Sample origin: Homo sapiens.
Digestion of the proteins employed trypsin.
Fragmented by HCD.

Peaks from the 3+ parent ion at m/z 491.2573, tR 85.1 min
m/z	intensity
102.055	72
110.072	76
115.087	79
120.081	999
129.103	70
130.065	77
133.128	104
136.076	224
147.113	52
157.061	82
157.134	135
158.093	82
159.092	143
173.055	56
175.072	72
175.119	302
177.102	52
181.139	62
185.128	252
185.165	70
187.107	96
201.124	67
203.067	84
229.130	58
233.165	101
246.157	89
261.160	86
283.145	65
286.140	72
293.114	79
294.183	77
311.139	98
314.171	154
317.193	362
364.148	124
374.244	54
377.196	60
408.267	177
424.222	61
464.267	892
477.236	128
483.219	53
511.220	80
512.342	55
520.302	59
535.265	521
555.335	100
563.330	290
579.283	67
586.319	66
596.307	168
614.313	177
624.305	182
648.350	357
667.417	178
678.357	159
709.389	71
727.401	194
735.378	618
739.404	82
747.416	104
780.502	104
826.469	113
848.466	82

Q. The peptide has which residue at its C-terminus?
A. Arginine (R)

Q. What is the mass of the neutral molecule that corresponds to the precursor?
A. Neutral mass = 3 × (m/z − 1.00728) = 1470.750 Da.

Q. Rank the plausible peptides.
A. LAEYFIGDVFAAR
P(correct): 0.99

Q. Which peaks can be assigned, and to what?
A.
- immonium F, 120.081
- y4, 464.267
- y7, 735.378
- y3, 317.193
- y1, 175.119
- y5, 563.330
- b2, 185.128
- immonium Y, 136.076
- b5, 624.305
- a5, 596.307
- y6, 678.357
- b3, 314.171
- a2, 157.134
- b4, 477.236
- int AEY, 364.148
- int FI-CO, 233.165
- int YF, 311.139
- y2, 246.157
- int FI, 261.160
- y8, 848.466
- y1-NH3, 158.093
- int AEYF, 511.220
- int EY, 293.114
- int IGD, 286.140
- immonium E, 102.055
- int YF-CO, 283.145
- int YFI, 424.222
- y2-NH3, 229.130
- int GD, 173.055

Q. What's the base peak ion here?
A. m/z 120.081 is identified as immonium F, representing the immonium ion of phenylalanine.